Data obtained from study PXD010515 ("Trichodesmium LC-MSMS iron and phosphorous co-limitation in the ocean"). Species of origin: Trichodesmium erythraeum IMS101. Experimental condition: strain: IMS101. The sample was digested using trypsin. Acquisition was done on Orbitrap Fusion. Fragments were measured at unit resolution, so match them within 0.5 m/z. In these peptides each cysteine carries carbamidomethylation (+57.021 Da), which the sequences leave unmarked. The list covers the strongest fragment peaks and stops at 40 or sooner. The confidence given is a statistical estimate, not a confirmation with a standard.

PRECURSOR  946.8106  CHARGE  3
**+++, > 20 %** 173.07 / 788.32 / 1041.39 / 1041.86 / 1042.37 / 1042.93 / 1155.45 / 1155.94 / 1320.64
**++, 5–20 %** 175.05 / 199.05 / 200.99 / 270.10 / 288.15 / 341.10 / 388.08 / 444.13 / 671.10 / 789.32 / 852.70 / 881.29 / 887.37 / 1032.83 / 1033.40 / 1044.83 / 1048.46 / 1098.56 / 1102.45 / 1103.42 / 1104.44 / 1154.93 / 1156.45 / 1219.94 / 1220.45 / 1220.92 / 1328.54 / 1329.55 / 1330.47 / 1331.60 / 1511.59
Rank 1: SISLENIPTAVFSEPEGGTVGLTEAAAR and a sodium ion in place of a proton (+21.982 Da), position not fixed by the fragments [0.40]
Peak identities:
- 175.05: y1
- 388.08: y4
- 788.32: y8
- 887.37: y9
- 444.13: y9^2
- 1102.45: y12
- 1328.54: y14
- 1041.86: y21^2
- 1155.45: y23^2
- 1219.94: y24^2
- 200.99: b2
- 288.15: b3
- 270.10: b3-H2O
- 173.07: a2
- 789.32: y8 M+1